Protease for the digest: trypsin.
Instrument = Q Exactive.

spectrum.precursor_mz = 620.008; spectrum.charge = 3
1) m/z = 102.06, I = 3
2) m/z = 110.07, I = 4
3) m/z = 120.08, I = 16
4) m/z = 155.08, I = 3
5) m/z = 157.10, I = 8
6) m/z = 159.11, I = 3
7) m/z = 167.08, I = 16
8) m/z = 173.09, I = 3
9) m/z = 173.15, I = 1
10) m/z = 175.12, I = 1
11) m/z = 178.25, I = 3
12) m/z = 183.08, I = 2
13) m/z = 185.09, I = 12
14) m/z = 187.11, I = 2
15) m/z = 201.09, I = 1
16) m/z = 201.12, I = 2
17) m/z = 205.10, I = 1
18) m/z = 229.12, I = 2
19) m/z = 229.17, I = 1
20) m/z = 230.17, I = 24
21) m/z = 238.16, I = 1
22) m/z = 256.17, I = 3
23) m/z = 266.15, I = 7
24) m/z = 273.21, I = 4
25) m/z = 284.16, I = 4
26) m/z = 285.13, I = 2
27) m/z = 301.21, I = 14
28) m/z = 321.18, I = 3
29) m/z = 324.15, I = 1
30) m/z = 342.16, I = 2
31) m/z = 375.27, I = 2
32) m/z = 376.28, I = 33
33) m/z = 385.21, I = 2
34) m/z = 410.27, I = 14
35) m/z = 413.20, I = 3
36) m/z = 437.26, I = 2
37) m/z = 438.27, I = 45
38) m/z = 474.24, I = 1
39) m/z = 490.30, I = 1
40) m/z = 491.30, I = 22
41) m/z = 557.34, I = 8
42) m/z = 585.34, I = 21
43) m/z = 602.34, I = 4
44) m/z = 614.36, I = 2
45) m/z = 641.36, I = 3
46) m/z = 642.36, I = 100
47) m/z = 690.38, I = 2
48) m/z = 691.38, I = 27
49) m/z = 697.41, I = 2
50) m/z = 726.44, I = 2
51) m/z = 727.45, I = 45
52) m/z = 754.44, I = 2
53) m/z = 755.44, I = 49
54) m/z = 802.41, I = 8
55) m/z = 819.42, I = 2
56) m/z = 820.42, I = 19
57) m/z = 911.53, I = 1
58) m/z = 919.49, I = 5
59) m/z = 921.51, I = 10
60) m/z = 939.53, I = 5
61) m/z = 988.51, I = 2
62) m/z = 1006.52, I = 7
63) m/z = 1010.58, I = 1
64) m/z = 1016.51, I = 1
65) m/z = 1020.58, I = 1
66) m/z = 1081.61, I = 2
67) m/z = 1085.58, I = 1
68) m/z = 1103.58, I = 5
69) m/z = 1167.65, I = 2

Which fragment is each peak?
- immonium E, 102.06
- immonium H, 110.07
- immonium F, 120.08
- int(PS-CO), 157.10
- int(SV-CO), 159.11
- int(PS-H2O), 167.08
- int(EA-CO), 173.09
- int(EA-H2O), 183.08
- int(PS), 185.09
- int(SV), 187.11
- int(EA), 201.09
- int(VE-CO), 201.12
- int(FG), 205.10
- int(VE), 229.12
- whole tag, 230.17
- int(PSV-H2O), 266.15
- a1, 273.21
- int(PSV), 284.16
- int(HF), 285.13
- b1, 301.21
- int(HFG), 342.16
- y1, 376.28
- a2, 410.27
- int(PSVE), 413.20
- b2, 438.27
- y2, 491.30
- a3, 557.34
- b3, 585.34
- y3-H2O, 602.34
- a4, 614.36
- b4, 642.36
- y4, 691.38
- a5, 727.45
- b5, 755.44
- y5-H2O, 802.41
- y5, 820.42
- a7, 911.53
- y6, 919.49
- b7-H2O, 921.51
- b7, 939.53
- y7-H2O, 988.51
- y7, 1006.52
- b8-H2O, 1020.58
- y8, 1103.58

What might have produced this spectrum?
[TMT6plex]-AHFGLPSVEAEDK[TMT6plex]
Confidence in the match: 0.99
Could also be: none close